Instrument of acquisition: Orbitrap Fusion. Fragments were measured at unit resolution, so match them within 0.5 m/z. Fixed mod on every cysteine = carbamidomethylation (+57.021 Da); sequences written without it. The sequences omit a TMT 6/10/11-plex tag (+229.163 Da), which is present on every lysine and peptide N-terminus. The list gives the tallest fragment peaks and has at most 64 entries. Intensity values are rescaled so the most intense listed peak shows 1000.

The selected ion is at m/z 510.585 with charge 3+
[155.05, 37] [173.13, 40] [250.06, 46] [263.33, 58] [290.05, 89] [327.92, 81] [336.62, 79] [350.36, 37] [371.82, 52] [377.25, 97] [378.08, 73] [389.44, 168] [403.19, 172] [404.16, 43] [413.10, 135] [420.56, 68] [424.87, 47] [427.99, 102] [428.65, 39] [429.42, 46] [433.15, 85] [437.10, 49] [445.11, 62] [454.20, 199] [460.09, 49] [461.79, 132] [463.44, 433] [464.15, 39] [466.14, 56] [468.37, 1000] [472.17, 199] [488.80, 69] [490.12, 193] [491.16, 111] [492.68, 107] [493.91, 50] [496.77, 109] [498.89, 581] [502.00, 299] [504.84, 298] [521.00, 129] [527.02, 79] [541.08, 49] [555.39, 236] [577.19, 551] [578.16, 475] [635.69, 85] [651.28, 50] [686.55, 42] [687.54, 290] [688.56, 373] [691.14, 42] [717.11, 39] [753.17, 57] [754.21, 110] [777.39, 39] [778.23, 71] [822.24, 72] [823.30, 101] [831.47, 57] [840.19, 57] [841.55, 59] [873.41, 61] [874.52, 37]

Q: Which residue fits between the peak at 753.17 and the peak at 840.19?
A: The difference is 87.02, which corresponds to serine (S), residue mass 87.03.

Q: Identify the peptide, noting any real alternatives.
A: NS[Phospho]LESISSIDR
Estimated confidence: confident, 99%

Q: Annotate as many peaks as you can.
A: 290.05 (y2), 403.19 (y3), 490.12 (y4), 577.19 (y5), 777.39 (y7), 389.44 (y7 2+), 454.20 (y8 2+), 753.17 (b4), 377.25 (b4 2+), 840.19 (b5), 521.00 (b7 2+), 413.10 (b2-H3PO4), 371.82 (b5-H3PO4 2+), 468.37 (b6-H2O 2+), 555.39 (b8-H2O 2+), 472.17 (y4-H2O or b7-H3PO4 2+), 504.84 (p-H2O 3+), 404.16 (y3 isotope)

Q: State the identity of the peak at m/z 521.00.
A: Ion: b7 2+. m/z: 521.00. Corresponds to the first 7 residues (NSLESIS), charge 2+.

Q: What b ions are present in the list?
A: b4, b5 and b7.

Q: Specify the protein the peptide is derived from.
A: Protein scribble homolog (SCRIB, Q14160), residues 1219 to 1229.